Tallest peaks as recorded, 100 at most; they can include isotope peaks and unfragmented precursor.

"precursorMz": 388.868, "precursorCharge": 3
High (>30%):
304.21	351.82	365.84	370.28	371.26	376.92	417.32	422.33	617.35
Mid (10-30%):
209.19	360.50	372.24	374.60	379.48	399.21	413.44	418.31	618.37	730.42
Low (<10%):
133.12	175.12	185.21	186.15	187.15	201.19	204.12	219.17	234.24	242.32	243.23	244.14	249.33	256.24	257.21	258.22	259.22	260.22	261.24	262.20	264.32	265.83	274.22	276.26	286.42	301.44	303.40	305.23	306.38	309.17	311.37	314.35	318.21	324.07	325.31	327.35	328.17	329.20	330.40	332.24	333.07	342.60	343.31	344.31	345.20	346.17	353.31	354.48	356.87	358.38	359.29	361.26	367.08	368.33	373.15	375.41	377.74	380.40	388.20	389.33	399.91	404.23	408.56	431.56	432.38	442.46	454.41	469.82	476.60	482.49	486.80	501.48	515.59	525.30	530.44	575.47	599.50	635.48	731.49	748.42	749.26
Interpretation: EKFDDLLER
Certainty: 98%
Modifications: none; Molecular formula: C51H81N13O18; Monoisotopic mass: 1163.5823 Da; Share of listed intensity explained: 38%; Neutral mass: 1163.582 Da
Assignments:
y3: 417.32
y2: 304.21
b6-H2O 2+: 365.84
b7-H2O 2+: 422.33
b6-H2O: 730.42
y3 2+: 209.19
b6 2+: 374.60
y3-H2O: 399.21
y3 iso1: 418.31
y4 2+: 265.83
b5-H2O 2+: 309.17
b6-H2O iso1: 731.49
b6: 748.42
y1: 175.12
b6 iso1: 749.26

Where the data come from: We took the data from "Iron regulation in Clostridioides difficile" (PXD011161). Sampled organism(s): Clostridioides difficile 050-P50-2011. Sample details: material: cells (cytoplasmic proteome); genotype: wild type; treatment: high iron; dose: 15 µM iron; time: exponential growth phase; medium: Clostridium difficile minimal medium (CDMM). Digestion of the proteins employed trypsin. Acquisition: CID on LTQ Orbitrap Elite. Fragment tolerance: 0.5 m/z.